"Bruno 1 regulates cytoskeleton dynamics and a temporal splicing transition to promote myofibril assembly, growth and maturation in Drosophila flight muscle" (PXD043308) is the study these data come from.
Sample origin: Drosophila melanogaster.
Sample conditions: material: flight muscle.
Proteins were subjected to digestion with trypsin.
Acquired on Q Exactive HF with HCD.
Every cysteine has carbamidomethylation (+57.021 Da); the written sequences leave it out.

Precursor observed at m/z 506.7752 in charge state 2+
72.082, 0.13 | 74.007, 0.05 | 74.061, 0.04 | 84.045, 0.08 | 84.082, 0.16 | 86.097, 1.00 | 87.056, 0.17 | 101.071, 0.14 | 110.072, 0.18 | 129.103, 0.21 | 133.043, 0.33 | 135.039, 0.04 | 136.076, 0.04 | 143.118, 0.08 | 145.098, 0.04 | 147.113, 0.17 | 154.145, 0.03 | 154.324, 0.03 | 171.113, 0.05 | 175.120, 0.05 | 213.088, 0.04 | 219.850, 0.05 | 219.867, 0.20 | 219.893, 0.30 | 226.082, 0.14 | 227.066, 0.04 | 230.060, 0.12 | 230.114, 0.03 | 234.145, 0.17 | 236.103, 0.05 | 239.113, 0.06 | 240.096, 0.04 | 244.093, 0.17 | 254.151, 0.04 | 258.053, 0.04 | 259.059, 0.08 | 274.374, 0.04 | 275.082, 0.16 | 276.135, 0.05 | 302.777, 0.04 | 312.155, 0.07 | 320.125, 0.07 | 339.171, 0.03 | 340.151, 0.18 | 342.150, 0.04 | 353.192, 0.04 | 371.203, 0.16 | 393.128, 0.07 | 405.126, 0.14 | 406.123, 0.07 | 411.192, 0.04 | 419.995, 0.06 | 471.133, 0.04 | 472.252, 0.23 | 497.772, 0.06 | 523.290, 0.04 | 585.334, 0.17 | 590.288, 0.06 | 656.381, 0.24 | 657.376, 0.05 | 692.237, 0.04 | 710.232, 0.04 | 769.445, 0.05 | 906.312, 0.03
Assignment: QDIAITHSK [99%]
Mods: none; Order not shown by the fragments: Q1-D2
Peak annotations:
147.113,y1
234.145,y2
371.203,y3
472.252,y4
585.334,y5
656.381,y6
769.445,y7
244.093,b2
129.103,y1-H2O
353.192,y3-H2O
226.082,b2-H2O
227.066,b2-NH3
339.171,b3-H2O
340.151,b3-NH3
411.192,b4-NH3
523.290,b5-H2O
101.071,a1
497.772,precursor-H2O^2
239.113,int TH
74.061,Imm-T
84.045,Imm-Q-NH3
84.082,Imm-K-NH3
86.097,Imm-L/I
110.072,Imm-H